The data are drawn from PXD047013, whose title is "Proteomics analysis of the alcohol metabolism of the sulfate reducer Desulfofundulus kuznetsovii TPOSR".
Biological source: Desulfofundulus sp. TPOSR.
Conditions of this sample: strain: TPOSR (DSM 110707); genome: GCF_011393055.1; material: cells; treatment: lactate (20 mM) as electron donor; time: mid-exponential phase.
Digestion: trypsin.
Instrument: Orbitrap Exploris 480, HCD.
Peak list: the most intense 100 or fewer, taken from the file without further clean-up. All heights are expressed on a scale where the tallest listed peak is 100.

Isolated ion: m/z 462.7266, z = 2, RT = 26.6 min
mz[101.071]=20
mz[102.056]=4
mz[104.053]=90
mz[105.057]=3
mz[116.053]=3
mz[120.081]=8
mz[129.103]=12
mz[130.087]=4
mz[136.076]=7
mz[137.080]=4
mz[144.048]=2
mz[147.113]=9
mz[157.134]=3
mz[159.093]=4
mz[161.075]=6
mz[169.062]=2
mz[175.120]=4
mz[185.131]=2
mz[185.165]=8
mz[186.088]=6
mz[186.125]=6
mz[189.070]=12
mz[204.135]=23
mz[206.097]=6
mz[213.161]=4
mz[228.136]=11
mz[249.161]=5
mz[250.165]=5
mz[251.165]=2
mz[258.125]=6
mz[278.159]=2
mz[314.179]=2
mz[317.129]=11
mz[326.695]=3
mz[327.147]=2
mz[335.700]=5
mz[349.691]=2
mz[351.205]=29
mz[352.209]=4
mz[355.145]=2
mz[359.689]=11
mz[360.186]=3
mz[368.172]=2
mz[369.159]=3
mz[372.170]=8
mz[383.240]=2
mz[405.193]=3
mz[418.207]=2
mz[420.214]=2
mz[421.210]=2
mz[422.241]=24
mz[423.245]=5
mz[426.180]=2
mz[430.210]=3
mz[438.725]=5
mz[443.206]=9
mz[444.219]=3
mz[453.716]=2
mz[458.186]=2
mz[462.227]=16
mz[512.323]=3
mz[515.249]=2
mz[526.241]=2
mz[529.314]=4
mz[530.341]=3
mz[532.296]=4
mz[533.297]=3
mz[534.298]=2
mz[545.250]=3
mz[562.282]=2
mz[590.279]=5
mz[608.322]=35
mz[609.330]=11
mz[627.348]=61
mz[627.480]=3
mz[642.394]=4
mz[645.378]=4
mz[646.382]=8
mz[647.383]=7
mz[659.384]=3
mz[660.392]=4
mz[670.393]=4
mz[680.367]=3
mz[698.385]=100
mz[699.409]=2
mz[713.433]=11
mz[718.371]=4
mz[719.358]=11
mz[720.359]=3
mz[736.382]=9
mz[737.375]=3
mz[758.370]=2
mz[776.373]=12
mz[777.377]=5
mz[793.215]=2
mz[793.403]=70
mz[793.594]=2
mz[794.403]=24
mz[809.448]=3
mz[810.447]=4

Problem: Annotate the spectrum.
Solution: {"101.071": "immonium Q", "104.053": "immonium M", "105.057": "immonium M isotope", "120.081": "immonium F", "129.103": "y1-H2O", "130.087": "y1-NH3", "147.113": "y1", "159.093": "immonium W", "161.075": "a2", "186.088": "internal GQ", "186.125": "y2-H2O", "189.070": "b2", "204.135": "y2", "258.125": "internal WA", "317.129": "b3", "351.205": "y3", "352.209": "y3 isotope", "372.170": "internal GQW", "405.193": "internal WAF", "422.241": "y4", "423.245": "y4 isotope", "443.206": "internal GQWA", "453.716": "p-H2O++", "608.322": "y5", "609.330": "y5 isotope", "719.358": "y6-NH3", "720.359": "y6-NH3 isotope", "736.382": "y6", "776.373": "y7-NH3", "777.377": "y7-NH3 isotope", "793.403": "y7", "794.403": "y7 isotope"}

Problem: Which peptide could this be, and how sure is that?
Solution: MGQWAFGK
P(correct): 99%